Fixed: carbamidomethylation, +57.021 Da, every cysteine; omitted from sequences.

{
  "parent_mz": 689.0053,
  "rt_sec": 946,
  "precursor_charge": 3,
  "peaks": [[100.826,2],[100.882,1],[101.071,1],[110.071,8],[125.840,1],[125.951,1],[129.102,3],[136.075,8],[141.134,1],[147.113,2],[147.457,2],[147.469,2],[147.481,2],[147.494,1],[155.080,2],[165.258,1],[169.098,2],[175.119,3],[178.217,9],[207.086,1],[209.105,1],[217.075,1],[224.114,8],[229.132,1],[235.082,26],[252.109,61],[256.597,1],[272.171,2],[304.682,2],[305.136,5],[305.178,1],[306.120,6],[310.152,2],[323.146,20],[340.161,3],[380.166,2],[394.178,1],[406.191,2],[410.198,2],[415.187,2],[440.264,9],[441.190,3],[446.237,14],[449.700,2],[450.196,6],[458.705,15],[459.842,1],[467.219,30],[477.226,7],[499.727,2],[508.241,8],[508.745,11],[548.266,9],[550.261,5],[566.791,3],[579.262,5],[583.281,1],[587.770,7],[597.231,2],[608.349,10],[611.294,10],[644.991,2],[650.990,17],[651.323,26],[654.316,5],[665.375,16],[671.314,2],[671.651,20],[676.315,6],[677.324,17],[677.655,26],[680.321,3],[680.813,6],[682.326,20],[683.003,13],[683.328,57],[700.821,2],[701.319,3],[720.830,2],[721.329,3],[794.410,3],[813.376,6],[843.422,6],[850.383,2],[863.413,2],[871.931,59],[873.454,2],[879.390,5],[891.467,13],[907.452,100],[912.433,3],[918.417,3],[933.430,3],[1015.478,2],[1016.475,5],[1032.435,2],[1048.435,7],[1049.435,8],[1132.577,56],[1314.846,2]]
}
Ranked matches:
- NHAGGQRPDPGSPEGPAPPAR 99%
Formula: C86H133N31O29
Precursor mass error: +2.7 ppm
Bonds covered: 11 of 20
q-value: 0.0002
Order not shown by the fragments: G5-D9, P10-S12, P16-A17, P18-A20
Annotation: 907.452 y19++, 252.109 b2, 871.931 y18++, 683.328 parent-NH3+++, 1132.577 y12, 467.219 b9++, 651.323 y20+++ isotope, 235.082 b2-NH3, 323.146 b3, 650.990 y20+++, 665.375 y7, 458.705 b9-NH3++, 446.237 y9++, 683.003 parent-H2O+++, 891.467 y9, 608.349 y6, 440.264 y4, 110.071 immonium H, 224.114 a2, 587.770 b12++, 813.376 b17++, 843.422 y17++, 306.120 b3-NH3, 579.262 b12-NH3++, 305.136 b3-H2O, 933.430 b9, 175.119 y1, 566.791 y12++, 794.410 y8, 701.319 b14++ isotope, 304.682 y6++, 873.454 y9-H2O, 863.413 y18-NH3++, 380.166 b4, 700.821 b14++, 169.098 int PA, 155.080 int PG, 209.105 int HA, 305.178 y6++ isotope, 229.132 y2-NH3, 101.071 immonium Q
Apparently also in the isolation window: GSYGSTAHASEPGGQQAAACR/3 at m/z 688.31, with 406.191 y3, 477.226 y4, 548.266 y5, 676.315 y6, 918.417 y9, 1015.478 y10, 1048.435 b11

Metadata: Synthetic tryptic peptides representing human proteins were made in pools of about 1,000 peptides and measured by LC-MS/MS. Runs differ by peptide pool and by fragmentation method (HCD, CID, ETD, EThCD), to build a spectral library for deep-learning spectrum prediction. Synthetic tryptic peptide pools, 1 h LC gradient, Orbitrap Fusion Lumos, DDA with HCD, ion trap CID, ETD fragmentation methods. Note that fragmentation was by HCD. Source: synthetic peptides.